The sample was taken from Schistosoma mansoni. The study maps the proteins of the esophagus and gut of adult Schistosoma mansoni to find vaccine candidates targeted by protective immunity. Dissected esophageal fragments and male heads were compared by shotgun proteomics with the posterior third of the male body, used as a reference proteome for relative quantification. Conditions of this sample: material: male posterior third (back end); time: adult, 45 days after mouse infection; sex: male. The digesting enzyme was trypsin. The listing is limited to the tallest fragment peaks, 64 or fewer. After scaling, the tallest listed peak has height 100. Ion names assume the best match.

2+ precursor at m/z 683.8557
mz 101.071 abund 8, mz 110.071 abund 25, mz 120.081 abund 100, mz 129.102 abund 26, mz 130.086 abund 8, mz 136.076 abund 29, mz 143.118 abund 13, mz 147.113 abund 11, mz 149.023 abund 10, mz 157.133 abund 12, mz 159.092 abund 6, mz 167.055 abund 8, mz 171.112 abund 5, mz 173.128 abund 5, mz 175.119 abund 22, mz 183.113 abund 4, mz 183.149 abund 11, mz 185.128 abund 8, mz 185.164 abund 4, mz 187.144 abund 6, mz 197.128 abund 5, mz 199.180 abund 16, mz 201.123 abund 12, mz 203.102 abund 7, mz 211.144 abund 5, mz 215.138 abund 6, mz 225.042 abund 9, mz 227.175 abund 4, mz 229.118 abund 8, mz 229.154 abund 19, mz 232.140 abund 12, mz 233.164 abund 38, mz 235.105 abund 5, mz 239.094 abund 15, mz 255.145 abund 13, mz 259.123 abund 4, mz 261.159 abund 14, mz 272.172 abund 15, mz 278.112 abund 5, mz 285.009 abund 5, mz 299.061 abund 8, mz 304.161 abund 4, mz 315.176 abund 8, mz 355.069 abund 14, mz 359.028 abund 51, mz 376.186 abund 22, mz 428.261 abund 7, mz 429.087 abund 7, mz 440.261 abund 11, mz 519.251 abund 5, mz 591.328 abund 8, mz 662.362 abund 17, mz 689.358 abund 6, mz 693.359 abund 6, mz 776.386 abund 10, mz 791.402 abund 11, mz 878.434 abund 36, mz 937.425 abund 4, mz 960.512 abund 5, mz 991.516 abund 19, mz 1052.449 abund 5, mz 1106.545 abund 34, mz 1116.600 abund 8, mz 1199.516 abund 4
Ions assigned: 120.081 is immonium F | 136.076 is immonium Y | 173.128 is internal LS-CO | 175.119 is y1 | 183.113 is internal LS-H2O | 197.128 is internal VP | 201.123 is internal LS | 229.118 is internal LD | 233.164 is a2 | 235.105 is internal AY | 255.145 is y2-NH3 | 261.159 is b2 | 272.172 is y2 | 376.186 is b3 | 428.261 is y4 | 591.328 is y5 | 662.362 is y6 | 776.386 is b7 | 791.402 is y7 | 878.434 is y8 | 991.516 is y9 | 1106.545 is y10
Assignment: FLDLSEAYGVPR
Confidence: 0.99
Competing matches: none close
Mods: none
Elemental formula: C63H95N15O19
Share of listed intensity explained: 51%
Protein: Calponin (A0A3Q0KL35)
Protein's organism: Schistosoma mansoni
Neutral mass: 1365.697 Da